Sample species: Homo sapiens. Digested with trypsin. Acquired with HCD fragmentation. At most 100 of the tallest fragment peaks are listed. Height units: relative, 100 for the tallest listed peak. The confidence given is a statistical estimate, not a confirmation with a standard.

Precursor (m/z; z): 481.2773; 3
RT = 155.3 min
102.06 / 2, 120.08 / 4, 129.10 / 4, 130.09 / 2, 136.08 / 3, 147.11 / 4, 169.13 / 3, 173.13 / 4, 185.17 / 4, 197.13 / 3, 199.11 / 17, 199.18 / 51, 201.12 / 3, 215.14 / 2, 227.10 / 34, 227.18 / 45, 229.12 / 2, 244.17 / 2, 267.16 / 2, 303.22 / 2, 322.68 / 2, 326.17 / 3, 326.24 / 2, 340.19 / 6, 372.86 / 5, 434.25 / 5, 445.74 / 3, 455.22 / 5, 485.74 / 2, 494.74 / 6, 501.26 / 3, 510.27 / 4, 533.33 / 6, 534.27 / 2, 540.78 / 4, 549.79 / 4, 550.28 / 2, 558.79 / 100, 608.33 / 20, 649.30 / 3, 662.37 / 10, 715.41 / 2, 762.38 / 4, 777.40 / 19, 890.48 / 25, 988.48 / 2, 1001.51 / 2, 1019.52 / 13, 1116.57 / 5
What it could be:
1. LLVPEIDEVMRK (99%)
Modifications: none
Elemental formula: C64H112N16O19S
Error: +6.3 ppm
Matched intensity: 91%
Bonds covered: 10 of 11
From protein: Small subunit processome component 20 homolog (UTP20, O75691)
Position in protein: 2236-2247
Species: Homo sapiens
Precursor neutral mass: 1440.810 Da
Order not fixed by the main ion series: none
Peaks accounted for:
| m/z | ion |
|---|---|
| 147.11 | y1 |
| 303.22 | y2 |
| 434.25 | y3 |
| 533.33 | y4 |
| 267.16 | y4 2+ |
| 662.37 | y5 |
| 777.40 | y6 |
| 890.48 | y7 |
| 445.74 | y7 2+ |
| 1019.52 | y8 |
| 510.27 | y8 2+ |
| 1116.57 | y9 |
| 558.79 | y9 2+ |
| 372.86 | y9 3+ |
| 608.33 | y10 2+ |
| 227.18 | b2 |
| 326.24 | b3 |
| 129.10 | y1-H2O |
| 130.09 | y1-NH3 |
| 322.68 | y5-H2O 2+ |
| 1001.51 | y8-H2O |
| 501.26 | y8-H2O 2+ |
| 549.79 | y9-H2O 2+ |
| 550.28 | y9-NH3 2+ |
| 199.18 | a2 |
| 169.13 | internal VP-CO |
| 197.13 | internal VP |
| 199.11 | internal PE-CO |
| 201.12 | internal ID-CO |
| 227.10 | internal PE |
| 229.12 | internal ID |
| 326.17 | internal VPE |
| 340.19 | internal PEI |
| 455.22 | internal PEID |
| 102.06 | Imm-E |